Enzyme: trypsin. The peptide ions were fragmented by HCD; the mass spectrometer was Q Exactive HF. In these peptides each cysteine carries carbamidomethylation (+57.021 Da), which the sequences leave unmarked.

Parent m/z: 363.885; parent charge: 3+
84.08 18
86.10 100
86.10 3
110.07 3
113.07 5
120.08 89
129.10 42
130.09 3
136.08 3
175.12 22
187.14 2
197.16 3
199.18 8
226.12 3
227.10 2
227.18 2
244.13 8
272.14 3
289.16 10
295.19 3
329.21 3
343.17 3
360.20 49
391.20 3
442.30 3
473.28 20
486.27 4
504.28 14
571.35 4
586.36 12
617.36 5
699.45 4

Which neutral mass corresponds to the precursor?
It comes to 1088.633 Da, via (m/z − 1.00728) × 3.

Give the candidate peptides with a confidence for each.
FDKILIANR (very high)

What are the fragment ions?
K-17 immonium (84.08) | L/I immonium (86.10) | F immonium (120.08) | y1 (175.12) | int(IL-28) (199.18) | int(IL) (227.18) | b4-17(2+) (244.13) | y2-17 (272.14) | y2 (289.16) | y3-17 (343.17) | y3 (360.20) | b3 (391.20) | y4 (473.28) | b4-18 (486.27) | b4 (504.28) | y5 (586.36) | b5 (617.36) | y6 (699.45)

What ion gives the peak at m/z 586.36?
At m/z 586.36 the ion is y5, which denotes the last 5 residues (LIANR), charge 1+.

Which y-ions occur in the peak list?
y1, y2, y3, y4, y5 and y6.

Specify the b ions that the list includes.
b3, b4 and b5.

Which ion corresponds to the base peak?
Assignment for m/z 86.10: L/I immonium, i.e. the immonium ion of leucine or isoleucine.